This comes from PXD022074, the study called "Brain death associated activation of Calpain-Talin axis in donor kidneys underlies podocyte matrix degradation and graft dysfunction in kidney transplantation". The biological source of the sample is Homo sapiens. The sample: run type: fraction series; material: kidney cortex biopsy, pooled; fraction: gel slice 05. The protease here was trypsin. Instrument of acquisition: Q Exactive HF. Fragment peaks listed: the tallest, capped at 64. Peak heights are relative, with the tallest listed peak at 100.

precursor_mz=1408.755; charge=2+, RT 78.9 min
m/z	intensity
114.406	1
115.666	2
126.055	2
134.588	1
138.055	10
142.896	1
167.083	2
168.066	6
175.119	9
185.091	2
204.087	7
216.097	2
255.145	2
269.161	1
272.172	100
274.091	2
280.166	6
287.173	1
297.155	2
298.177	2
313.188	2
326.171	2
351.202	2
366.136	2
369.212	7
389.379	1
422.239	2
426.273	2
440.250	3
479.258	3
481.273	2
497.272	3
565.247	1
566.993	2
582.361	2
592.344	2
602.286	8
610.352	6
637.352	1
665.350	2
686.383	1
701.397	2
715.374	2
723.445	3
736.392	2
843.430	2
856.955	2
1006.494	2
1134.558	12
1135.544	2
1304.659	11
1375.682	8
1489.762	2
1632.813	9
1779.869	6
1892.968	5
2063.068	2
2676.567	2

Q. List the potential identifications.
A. AGSVPSLAAGLLFGSLAGLGAYQLSQDPR [firm, 99%]

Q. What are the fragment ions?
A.
- 175.12: y_1
- 272.17: y_2
- 602.29: y_5
- 715.37: y_6
- 843.43: y_7
- 1006.49: y_8
- 1134.56: y_10
- 1304.66: y_12
- 1375.68: y_13
- 1632.81: y_16
- 1779.87: y_17
- 1892.97: y_18
- 2063.07: y_20
- 216.10: b_3
- 255.15: y_2-NH3
- 297.16: b_4-H2O
- 665.35: b_8-H2O
- 736.39: b_9-H2O
- 167.08: internal PS-H2O
- 185.09: internal PS
- 280.17: internal PSL-H2O
- 298.18: internal PSL
- 313.19: internal LAAG
- 369.21: internal PSLA
- 440.25: internal PSLAA
- 497.27: internal PSLAAG

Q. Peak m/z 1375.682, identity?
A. At m/z 1375.682 the ion is y_13, which denotes the last 13 residues (AGLGAYQLSQDPR), charge 1+.

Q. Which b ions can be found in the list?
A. b3.

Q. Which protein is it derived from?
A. Transmembrane protein 14C (TMEM14C, Q9P0S9), residues 32 to 60.

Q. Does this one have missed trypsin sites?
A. No missed cleavages.